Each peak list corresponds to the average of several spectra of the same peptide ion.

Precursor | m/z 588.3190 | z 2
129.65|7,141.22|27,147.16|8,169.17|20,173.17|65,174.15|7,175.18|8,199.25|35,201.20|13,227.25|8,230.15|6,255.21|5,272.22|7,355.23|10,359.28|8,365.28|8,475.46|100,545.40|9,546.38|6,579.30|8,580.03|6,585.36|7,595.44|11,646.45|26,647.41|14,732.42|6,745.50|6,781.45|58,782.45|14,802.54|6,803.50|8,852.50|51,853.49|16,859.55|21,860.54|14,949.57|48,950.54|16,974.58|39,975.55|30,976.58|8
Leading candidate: LIPAGETEFAK
Certainty: firm
PTMs: none
Molecular formula: C54H86N12O17
Labelled peaks: 147.16 y1; 199.25 a2; 201.20 y2-NH3; 227.25 b2; 365.28 y3; 475.46 y9++; 579.30 precursor-H2O++; 595.44 y5; 781.45 y7; 782.45 y7 M+1; 852.50 y8; 853.49 y8 M+1; 949.57 y9; 950.54 y9 M+1

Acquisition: Taxon: Zea mays. The fragments were produced by HCD. MS2 resolution: low (0.5 m/z tolerance).